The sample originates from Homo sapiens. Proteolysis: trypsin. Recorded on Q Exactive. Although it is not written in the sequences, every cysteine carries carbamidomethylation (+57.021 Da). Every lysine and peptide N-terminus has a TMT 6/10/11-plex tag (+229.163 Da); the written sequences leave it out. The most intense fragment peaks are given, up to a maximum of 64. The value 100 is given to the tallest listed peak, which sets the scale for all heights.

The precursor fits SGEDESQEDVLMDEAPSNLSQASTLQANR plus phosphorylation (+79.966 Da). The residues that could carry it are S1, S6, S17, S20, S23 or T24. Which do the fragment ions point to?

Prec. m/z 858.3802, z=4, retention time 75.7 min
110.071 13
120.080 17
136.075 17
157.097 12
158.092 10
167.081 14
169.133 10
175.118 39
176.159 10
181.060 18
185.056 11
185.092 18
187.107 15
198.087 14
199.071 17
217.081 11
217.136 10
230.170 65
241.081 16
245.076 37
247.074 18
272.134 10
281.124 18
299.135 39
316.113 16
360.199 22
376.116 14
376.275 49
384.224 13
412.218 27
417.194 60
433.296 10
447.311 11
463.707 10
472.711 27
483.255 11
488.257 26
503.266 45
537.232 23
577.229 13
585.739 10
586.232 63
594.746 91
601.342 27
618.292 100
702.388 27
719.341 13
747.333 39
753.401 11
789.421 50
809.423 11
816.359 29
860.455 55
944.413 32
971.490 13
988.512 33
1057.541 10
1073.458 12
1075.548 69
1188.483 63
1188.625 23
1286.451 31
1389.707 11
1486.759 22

Modified at S6: SGEDES[Phospho]QEDVLMDEAPSNLSQASTLQANR. With the modification on S6 there is a fit to b3 at 503.266, b4 at 618.292 and b5 at 747.333; with it on S1 there is not. The ions b9 at 1286.451, y13 at 1389.707 and y14 at 1486.759 fit S6 and not S17. The signal assigned to y10 at 1075.548, y11 at 1188.625 and b9 at 1286.451 is compatible with S6 and not with S20.

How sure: very likely
Explained peaks: {"157.097": "internal-PS-CO", "158.092": "y1-NH3", "167.081": "internal-PS-H2O", "175.118": "y1", "185.092": "internal-PS", "217.081": "internal-ED-CO", "230.170": "whole tag", "245.076": "internal-ED", "247.074": "internal-MD", "272.134": "y2-NH3", "281.124": "internal-PSN-H2O", "299.135": "internal-PSN", "316.113": "internal-DEA", "360.199": "y3", "376.116": "internal-MDE", "412.218": "internal-PSNL", "488.257": "y4", "503.266": "b3", "601.342": "y5", "618.292": "b4", "702.388": "y6", "719.341": "a5", "747.333": "b5", "789.421": "y7", "816.359": "b6-H3PO4", "860.455": "y8", "944.413": "b7-H3PO4", "971.490": "y9-NH3", "988.512": "y9", "1057.541": "y10-H2O", "1073.458": "b8-H3PO4", "1075.548": "y10", "1188.483": "b9-H3PO4", "1188.625": "y11", "1286.451": "b9", "1389.707": "y13", "1486.759": "y14"}